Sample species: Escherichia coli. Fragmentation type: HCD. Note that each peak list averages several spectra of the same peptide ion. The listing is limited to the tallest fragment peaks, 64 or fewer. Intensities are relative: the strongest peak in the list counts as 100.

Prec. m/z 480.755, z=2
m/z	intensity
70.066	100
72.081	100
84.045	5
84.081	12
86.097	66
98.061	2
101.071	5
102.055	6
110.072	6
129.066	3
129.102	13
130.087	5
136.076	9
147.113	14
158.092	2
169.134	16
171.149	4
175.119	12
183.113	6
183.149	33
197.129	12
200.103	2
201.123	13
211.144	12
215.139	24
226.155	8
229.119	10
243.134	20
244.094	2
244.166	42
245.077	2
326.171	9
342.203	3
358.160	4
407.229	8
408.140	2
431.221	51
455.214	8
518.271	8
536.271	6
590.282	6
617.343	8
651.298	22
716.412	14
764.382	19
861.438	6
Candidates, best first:
- VPLDEYPK | 0.99
Elemental formula: C45H69N9O14
Monoisotopic mass: 959.4964 Da
Intensity explained: 83%
From protein: Alpha-galactosidase (melA, P06720)
Position in protein: 290-297
Species: Escherichia coli
Order taken from the database: none
Interpreted peaks: immonium V (72.081); immonium P (70.066); immonium L/I (86.097); y7^2 (431.221); y2 (244.166); internal PL-28 (183.149); y5 (651.298); y6 (764.382); a2 (169.134); y1 (147.113); y1-18 (129.102); internal LD-28 (201.123); internal PL (211.144); immonium K-17 (84.081); b2 (197.129); internal LD (229.119); internal PLD (326.171); immonium Y (136.076); internal PLDE (455.214); y3 (407.229); y2-18 (226.155); immonium E (102.055); y7 (861.438); y4 (536.271); y1-17 (130.087); immonium E-18 (84.045); internal LDE (358.160); internal DEY (408.140); internal DE (245.077)